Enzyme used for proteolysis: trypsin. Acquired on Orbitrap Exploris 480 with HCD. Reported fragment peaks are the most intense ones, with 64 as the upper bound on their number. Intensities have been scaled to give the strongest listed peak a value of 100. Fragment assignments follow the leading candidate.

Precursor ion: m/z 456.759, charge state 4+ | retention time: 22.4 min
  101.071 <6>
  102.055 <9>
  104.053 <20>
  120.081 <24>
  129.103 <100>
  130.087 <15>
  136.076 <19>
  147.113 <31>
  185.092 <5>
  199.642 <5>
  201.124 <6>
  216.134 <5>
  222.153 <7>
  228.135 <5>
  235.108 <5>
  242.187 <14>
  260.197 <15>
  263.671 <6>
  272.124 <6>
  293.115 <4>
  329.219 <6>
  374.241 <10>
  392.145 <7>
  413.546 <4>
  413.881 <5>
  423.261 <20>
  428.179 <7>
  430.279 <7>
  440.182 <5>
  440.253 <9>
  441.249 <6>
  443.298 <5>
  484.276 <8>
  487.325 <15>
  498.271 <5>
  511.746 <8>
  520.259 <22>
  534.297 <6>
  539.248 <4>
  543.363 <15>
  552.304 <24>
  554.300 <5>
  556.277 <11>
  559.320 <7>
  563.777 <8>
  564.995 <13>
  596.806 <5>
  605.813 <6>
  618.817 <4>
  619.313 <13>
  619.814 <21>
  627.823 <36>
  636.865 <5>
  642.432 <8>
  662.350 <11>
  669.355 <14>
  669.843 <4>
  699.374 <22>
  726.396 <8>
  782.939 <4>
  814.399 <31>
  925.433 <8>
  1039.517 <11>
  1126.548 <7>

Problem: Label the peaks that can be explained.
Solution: y1+ = 147.113, y2+ = 260.197, y3+ = 374.241, y4+ = 487.325, y10++ = 605.813, y11++ = 662.350, y12++ = 726.396, y13++ = 782.939, y14+++ = 564.995, b8++ = 498.271, b10++ = 619.814, b10+++ = 413.546, b11++ = 669.355, y1-H2O+ = 129.103, y1-NH3+ = 130.087, y10-H2O++ = 596.806, internal NVLN = 441.249, imm(E) = 102.055, imm(M) = 104.053, b10+++ isotope = 413.881

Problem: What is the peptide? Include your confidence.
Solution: MKLKIEDHENVLNLK
Reliability: confident
Also possible: -
Likely interfering peptide: IKSPQDFEYIK (3+), giving b2+ = 242.187, b3+ = 329.219, y3+ = 423.261, y4+ = 552.304, y5+ = 699.374, y6+ = 814.399, y8+ = 1039.517, y9+ = 1126.548